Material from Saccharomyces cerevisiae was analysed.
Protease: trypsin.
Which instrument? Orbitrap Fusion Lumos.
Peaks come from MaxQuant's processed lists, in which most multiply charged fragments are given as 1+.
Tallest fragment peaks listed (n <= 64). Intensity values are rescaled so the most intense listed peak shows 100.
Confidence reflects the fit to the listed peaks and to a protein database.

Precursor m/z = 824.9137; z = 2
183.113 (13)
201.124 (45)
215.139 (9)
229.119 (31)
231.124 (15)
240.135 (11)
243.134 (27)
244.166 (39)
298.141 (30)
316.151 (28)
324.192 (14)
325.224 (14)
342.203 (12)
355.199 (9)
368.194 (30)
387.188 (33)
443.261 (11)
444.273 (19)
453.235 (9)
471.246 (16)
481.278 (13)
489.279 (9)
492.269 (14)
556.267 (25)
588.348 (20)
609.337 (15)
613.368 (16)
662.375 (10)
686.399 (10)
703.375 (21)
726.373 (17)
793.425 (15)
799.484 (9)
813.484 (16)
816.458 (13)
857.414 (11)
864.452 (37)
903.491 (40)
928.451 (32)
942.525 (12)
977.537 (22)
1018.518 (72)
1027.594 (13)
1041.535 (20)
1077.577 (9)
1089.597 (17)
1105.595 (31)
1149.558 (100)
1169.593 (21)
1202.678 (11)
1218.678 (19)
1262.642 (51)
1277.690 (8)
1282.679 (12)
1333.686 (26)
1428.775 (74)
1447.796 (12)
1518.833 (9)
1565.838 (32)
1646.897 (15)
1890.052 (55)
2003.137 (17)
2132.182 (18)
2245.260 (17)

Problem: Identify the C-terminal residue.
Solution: Residue: arginine (R).

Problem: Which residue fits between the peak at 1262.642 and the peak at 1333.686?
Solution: The interval measures 71.044 and matches alanine (A), residue mass 71.037.

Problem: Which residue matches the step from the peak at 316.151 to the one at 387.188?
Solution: Difference 71.037, in line with alanine (A) (residue mass 71.037).

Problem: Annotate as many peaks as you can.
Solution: {"y4": 489.279, "y5 +V": 588.348, "y6 +D": 703.375, "y7 +I": 816.458, "y8 +S": 903.491, "y9 +D": 1018.518, "y10 +M": 1149.558, "y11 +L": 1262.642, "y12 +A": 1333.686, "b3 +DSL": 316.151, "b4 +A": 387.188, "b3-H2O": 298.141, "b9-H2O": 928.451}

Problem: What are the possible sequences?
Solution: DSLALMDSIDVNSIR (99%)

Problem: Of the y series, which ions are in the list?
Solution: y4, y5, y6, y7, y8, y9, y10, y11 and y12.

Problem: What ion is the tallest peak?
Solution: At m/z 1149.558 the ion is y10, which denotes the last 10 residues (MDSIDVNSIR), charge 1+.